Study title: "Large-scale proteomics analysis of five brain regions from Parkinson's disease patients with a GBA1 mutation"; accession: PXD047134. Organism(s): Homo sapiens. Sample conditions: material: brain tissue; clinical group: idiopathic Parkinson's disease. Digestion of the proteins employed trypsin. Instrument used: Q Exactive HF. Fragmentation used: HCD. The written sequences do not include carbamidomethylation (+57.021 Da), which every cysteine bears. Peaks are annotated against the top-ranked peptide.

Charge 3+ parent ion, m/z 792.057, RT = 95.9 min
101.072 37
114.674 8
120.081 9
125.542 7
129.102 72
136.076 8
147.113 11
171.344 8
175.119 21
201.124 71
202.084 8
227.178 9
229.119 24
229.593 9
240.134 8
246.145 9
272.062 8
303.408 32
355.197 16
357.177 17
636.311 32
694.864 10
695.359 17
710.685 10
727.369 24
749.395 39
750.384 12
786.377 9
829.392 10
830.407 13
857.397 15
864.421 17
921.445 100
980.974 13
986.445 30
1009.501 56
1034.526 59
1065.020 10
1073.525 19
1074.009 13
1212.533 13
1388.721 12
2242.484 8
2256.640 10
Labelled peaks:
ion	m/z
y1	175.119
y5	636.311
y6	749.395
y7	864.421
y8	921.445
y9	1034.526
y12	1388.721
y12^2+	694.864
y17^2+	980.974
y18^2+	1009.501
y19^2+	1073.525
b2	229.119
b3	357.177
b8	857.397
b9	986.445
b11	1212.533
b13^2+	727.369
y13-18^2+	750.384
y19-17^2+	1065.020
a2	201.124
precursor-17^3+	786.377
int PEK	355.197
imm. Q	101.072
Putative peptide: DLQGGEKEEPEKLGDICTSLR (prob. 0.99)
Modifications: only the fixed ones
Backbone bonds with an ion: 12 of 20
Taxon: Homo sapiens
Measured neutral mass: 2373.149 Da
Order taken from the database: D1-L2, G5-E8, P10-E11, C17-L20